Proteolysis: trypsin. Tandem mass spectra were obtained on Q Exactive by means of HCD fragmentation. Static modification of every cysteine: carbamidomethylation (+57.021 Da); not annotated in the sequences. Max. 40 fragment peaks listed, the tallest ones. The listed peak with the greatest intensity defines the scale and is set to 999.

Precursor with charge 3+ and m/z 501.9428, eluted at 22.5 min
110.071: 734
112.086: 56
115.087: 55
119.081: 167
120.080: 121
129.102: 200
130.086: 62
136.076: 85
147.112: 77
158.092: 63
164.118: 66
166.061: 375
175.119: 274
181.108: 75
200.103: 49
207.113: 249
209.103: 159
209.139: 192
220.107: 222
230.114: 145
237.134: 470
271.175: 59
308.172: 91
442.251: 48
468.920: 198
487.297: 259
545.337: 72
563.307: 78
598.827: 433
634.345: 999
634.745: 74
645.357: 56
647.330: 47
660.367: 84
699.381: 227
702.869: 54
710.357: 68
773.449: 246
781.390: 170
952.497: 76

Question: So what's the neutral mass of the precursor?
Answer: From (m/z − 1.00728) × 3 we get 1502.807 Da.

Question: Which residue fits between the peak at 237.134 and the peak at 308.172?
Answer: The residue mass of alanine (A) is 71.037, which matches the gap of 71.038.

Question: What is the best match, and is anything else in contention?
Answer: VHAAGVNRPDALQR 0.99

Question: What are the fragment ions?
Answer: 110.07 -> H immonium, 112.09 -> R-17 immonium, 158.09 -> y1-17, 175.12 -> y1, 181.11 -> int(HA-28), 200.10 -> int(AAG), 209.10 -> int(HA), 209.14 -> a2, 237.13 -> b2, 308.17 -> b3, 468.92 -> y13(3+), 487.30 -> y4, 563.31 -> y10(2+), 598.83 -> y11(2+), 634.35 -> y12(2+), 699.38 -> y6, 702.87 -> y13(2+), 952.50 -> y8-17